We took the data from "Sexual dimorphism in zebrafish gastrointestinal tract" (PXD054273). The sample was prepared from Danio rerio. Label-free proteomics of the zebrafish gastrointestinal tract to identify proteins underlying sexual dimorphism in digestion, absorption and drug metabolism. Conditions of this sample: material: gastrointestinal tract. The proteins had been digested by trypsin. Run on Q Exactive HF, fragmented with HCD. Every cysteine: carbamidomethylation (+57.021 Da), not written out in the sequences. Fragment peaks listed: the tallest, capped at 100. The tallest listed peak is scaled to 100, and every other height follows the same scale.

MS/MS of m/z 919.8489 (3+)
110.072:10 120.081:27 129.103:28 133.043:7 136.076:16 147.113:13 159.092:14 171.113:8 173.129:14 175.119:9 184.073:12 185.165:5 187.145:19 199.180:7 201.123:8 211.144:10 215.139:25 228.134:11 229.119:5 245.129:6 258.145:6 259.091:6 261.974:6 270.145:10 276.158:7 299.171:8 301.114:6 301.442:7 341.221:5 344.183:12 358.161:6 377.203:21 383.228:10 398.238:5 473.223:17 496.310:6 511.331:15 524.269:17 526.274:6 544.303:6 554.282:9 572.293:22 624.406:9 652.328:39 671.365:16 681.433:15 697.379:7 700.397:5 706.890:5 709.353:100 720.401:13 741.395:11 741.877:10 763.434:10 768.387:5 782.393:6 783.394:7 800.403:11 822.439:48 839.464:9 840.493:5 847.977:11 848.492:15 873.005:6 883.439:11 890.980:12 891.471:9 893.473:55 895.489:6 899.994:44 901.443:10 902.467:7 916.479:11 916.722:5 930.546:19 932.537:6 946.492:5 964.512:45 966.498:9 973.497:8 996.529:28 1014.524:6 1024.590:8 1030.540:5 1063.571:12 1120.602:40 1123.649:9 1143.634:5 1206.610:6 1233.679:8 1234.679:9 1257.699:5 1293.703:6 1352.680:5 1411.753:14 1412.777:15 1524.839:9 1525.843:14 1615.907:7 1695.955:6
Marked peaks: immonium F 120.081 | y1-H2O 129.103 | y1 147.113 | int IG 171.113 | a2 187.145 | int EV-CO 201.123 | b2 215.139 | int GVA 228.134 | int EV 229.119 | y2-H2O 258.145 | int EE 259.091 | int PTA 270.145 | y2 276.158 | int GVAA 299.171 | int IGVA 341.221 | b3 344.183 | int EEV 358.161 | y3 377.203 | int PTAI 383.228 | int KPTA 398.238 | b4 473.223 | int PTAII 496.310 | y4 524.269 | b5-H2O 554.282 | b5 572.293 | y6 652.328 | b6 671.365 | b13-H2O++ 697.379 | y15-H2O++ 700.397 | y7 709.353 | b7-H2O 782.393 | b7 800.403 | y8 822.439 | b16-NH3++ 839.464 | b16++ 847.977 | b8-H2O 883.439 | y9 893.473 | b8 901.443 | y10-H2O 946.492 | y10 964.512 | b9-H2O 996.529 | b9 1014.524 | y11 1063.571 | y12 1120.602 | y13 1233.679 | y13 13C 1234.679 | b13 1411.753 | b14 1524.839 | b14 13C 1525.843 | y17 1615.907
Ranking:
1) TLEEVVETIKPTAIIGVAAIGGAFTEK | 0.99
Elemental formula: C125H209N29O40 | Calculated monoisotopic mass: 2756.5212 Da | Precursor error: +1.3 ppm | Bonds covered: 22 of 26 | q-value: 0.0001 | Residues whose order the peaks leave open: T1-L2, P11-A13, G22-A23